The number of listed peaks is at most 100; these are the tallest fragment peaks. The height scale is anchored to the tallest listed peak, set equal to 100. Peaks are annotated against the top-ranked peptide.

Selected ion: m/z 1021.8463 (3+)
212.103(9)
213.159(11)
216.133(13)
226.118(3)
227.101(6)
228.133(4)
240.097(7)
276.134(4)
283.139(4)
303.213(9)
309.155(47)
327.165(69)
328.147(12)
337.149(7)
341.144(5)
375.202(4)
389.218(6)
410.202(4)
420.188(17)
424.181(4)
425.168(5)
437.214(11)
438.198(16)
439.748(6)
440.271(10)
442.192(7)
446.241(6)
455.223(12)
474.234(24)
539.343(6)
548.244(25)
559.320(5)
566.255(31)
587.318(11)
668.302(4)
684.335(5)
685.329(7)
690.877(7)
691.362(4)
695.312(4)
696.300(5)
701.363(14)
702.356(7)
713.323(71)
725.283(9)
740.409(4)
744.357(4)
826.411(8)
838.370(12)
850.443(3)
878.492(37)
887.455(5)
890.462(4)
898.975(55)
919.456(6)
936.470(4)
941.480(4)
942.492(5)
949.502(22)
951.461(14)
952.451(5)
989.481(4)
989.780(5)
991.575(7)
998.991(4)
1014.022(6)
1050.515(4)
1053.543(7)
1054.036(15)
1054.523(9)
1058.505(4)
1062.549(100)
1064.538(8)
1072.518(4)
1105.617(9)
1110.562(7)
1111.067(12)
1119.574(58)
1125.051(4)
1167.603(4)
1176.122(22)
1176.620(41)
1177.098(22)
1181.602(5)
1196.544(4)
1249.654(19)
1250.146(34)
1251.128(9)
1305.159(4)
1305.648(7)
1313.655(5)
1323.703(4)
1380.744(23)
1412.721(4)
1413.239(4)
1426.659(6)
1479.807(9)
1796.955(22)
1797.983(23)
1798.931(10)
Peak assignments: y2 +RK at 303.213; y3 +H at 440.271; y4 +V at 539.343; y7 +PNQ at 878.492; y7++ at 439.748; y8 +L at 991.575; y9 +N at 1105.617; y11 +FA at 1323.703; y12 +G at 1380.744; y12++ at 690.877; y13 +V at 1479.807; y13++ at 740.409; y15++ +GY at 850.443; y16 +P at 1796.955; y16++ at 898.975; y17++ +T at 949.502; y18++ +E at 1014.022; y19++ +P at 1062.549; y20++ +N at 1119.574; y21++ +I at 1176.122; y22++ +F at 1249.654; y23++ +Q at 1313.655; y25++ +PT at 1412.721; b2 +(pyro)-QQ at 240.097; b3 +P at 337.149; b4 +T at 438.198; b5 +Q at 566.255; b6 +F at 713.323; b7 +I at 826.411; y16-NH3++ at 890.462; y19-H2O++ at 1053.543; y19-NH3++ at 1054.036; y20-H2O++ at 1110.562; y20-NH3++ at 1111.067; y21-NH3++ at 1167.603; y23-NH3++ at 1305.159; b4-H2O at 420.188; b5-H2O at 548.244; b6-H2O at 695.312; b6-NH3 at 696.300; a2 at 212.103; a3 at 309.155; a4 at 410.202; a6 at 685.329; internal QP at 226.118; internal PE at 227.101; internal IN at 228.133; internal QF at 276.134; internal QPT at 327.165; internal PET at 328.147; internal NPE at 341.144; internal FIN at 375.202; internal QFI at 389.218; internal NPET at 442.192; internal FANL at 446.241; internal QPTQ at 455.223; internal PTQF at 474.234; internal PTQFI at 587.318; internal PTQFIN at 701.363; y21++ iso1 at 1176.620; y22++ iso1 at 1250.146
Interpretation: (pyro)-QQPTQFINPETPGYVGFANLPNQVHRK - 0.90
Chemical formula: C139H207N39O40; Cleavages seen: 20 of 26; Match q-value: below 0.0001; Taxon: Homo sapiens; Order not shown by the fragments: Q1-Q2, G13-Y14, F17-A18, P21-Q23, R26-K27

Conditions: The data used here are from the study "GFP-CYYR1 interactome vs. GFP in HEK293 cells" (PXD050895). This sample is of Homo sapiens origin. Recorded for this sample: strain: HEK293; material: cell lysate; extract: GFP-Trap affinity pull-down. The enzyme used for digestion was trypsin. The measurements used Q Exactive HF-X as the mass spectrometer and HCD for fragmentation.